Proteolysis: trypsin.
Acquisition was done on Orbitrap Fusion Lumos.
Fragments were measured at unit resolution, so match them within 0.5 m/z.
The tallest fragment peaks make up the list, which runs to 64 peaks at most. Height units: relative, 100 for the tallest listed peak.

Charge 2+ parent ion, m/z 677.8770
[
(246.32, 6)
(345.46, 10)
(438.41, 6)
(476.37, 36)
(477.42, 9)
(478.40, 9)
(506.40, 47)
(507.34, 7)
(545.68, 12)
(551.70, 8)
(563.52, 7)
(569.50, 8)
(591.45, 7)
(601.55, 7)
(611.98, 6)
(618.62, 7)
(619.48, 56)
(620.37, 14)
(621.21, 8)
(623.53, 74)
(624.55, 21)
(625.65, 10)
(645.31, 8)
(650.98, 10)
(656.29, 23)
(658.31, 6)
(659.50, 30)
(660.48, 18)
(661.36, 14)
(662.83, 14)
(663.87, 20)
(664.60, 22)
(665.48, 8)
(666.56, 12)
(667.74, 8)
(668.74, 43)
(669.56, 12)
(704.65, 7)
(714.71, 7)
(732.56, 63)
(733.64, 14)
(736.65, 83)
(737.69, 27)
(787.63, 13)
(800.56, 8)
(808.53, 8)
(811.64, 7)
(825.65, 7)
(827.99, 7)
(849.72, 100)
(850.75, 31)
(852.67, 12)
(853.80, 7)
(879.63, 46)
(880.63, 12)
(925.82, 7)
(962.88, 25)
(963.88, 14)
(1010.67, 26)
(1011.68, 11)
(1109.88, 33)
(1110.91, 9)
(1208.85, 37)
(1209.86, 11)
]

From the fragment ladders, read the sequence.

The precursor at m/z 677.8770 with charge 2+ has a neutral mass of 1353.739 Da.

From a start of water plus a proton (19.018), the y ions read from the C-terminal end:
y2 246.32: +227.30 = possibly A + R, or K/Q + V, or L/I + N
y3 345.46: +99.14 = V
y4 476.37: +130.91 = M
y5 623.53: +147.16 = F
y6 736.65: +113.12 = L/I
y7 849.72: +113.07 = L/I
y8 962.88: +113.16 = L/I
Gap between the last y ion and the whole peptide (MH+): 391.87 = an unread stretch

From the N-terminus, the b series, with one proton (1.007) as its origin:
b(n) 506.40: +505.39 = an unread stretch
b(n) 619.48: +113.08 = L/I
b(n) 732.56: +113.08 = L/I
b(n) 879.63: +147.07 = F
b(n) 1010.67: +131.04 = M
b(n) 1109.88: +99.21 = V
b(n) 1208.85: +98.97 = V
Delta (MH+ - H2O - last b): 127.89 = K/Q

So far the sequence reads [391.87]LLLFMVV(K/Q), with masses in place of the unread parts. I and L are not distinguished.

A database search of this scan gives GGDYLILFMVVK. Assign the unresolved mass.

391.87 Da is GGDY, whose residues add up to 392.133.
Its calculated mass is 1353.737 Da, and the precursor gives 1353.739.

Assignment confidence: secure
Interpreted peaks: y7 849.72; y6 736.65; y5 623.53; b7 732.56; b6 619.48; b5 506.40; b8 879.63; precursor-H2O 2+ 668.74; b11 1208.85; y4 476.37; b10 1109.88; y7 13C 850.75; y6 13C 737.69; b9 1010.67; y8 962.88; y5 13C 624.55; b6 13C 620.37; b7 13C 733.64; y8 13C 963.88; b8 13C 880.63; b9 13C 1011.68; b11 13C 1209.86; y3 345.46; y4 13C 477.42; b10 13C 1110.91; a7 704.65; b5 13C 507.34; y9 2+ 563.52; a6 591.45; b6-H2O 601.55; y10-H2O 2+ 611.98; y2 246.32